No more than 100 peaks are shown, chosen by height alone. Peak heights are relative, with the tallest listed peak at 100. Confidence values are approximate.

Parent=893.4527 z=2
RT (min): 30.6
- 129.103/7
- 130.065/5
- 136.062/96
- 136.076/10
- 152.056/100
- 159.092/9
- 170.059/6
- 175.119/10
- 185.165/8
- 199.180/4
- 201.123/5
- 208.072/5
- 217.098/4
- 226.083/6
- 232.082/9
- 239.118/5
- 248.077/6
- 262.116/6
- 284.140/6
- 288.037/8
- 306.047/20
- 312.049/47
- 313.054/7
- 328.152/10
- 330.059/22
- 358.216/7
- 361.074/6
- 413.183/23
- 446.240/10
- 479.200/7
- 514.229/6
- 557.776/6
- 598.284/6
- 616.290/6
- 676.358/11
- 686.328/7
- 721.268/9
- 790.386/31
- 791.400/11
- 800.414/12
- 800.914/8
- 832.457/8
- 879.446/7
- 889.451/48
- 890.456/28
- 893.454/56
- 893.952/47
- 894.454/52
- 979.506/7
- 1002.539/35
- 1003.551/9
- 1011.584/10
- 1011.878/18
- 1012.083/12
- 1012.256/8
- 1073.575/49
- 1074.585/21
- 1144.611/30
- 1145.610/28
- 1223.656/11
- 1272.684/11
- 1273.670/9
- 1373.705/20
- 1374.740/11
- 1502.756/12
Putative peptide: WPETQAAIVNMVEAAR
Reliability: high
PTMs: none
Elemental formula: C78H124N22O24S
Theoretical neutral mass: 1784.8880 Da
Precursor error: +1.6 ppm
Explained intensity: 52%
Bond coverage: 11 of 15
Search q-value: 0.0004
Protein's organism: Caulobacter vibrioides
Peak labels: precursor++ (893.454) | precursor++ 2nd isotope (894.454) | y10+ (1073.575) | y8+ (889.451) | precursor++ isotope (893.952) | y9+ (1002.539) | y7+ (790.386) | y11+ (1144.611) | y8+ isotope (890.456) | y11+ isotope (1145.610) | b3+ (413.183) | y10+ isotope (1074.585) | y13+ (1373.705) | y15++ (800.414) | y14+ (1502.756) | y15-H2O++ (791.400) | y12+ (1272.684) | y4+ (446.240) | internal PET (328.152) | y1+ (175.119) | imm W (159.092) | y15++ isotope (800.914) | b8-H2O+ (879.446) | internal PETQAA (598.284) | b4+ (514.229) | b2+ (284.140)

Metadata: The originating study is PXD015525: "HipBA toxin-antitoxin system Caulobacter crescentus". Species of origin: Caulobacter vibrioides NA1000. Cells lysed by pressure disruption, TCA/acetone protein precipitation, Lys-C/trypsin digestion, SCX fractionation, Fe-IMAC phosphopeptide enrichment; nano-LC C18 reversed phase, Q Exactive data-dependent MS/MS, positive mode. Conditions of this sample: strain: NA1000; material: cells; genotype: wild type; time: exponential phase; medium: PYE; extract: SCX fraction, IMAC phosphopeptide enrichment. For digestion, trypsin was used. Tandem mass spectra were obtained on Q Exactive by means of HCD fragmentation.